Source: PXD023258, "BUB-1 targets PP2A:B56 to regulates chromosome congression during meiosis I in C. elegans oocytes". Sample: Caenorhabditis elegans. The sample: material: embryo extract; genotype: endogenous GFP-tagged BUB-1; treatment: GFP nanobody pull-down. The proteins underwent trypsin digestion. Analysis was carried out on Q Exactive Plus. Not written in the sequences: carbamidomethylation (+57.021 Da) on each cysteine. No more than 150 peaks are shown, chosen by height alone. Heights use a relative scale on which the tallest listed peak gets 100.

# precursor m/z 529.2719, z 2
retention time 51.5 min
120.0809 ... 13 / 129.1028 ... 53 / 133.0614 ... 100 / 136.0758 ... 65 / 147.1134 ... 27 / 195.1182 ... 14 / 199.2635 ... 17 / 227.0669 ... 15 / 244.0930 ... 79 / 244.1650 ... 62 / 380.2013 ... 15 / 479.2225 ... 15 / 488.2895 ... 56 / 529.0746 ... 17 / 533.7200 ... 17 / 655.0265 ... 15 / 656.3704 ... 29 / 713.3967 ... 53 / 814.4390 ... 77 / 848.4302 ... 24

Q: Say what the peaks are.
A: 147.1134 = y1; 244.1650 = y2; 488.2895 = y4; 656.3704 = y6; 713.3967 = y7; 814.4390 = y8; 244.0930 = b2; 129.1028 = y1-H2O; 227.0669 = b2-NH3; 120.0809 = immonium F

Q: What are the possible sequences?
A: DQTGPAPFPK (prob. 99%)

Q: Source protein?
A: Zinc finger protein sdc-1 (sdc-1, P24349), residues 105 to 114.

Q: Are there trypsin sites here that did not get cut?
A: No, none.

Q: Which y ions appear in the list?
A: y1, y2, y4, y6, y7 and y8.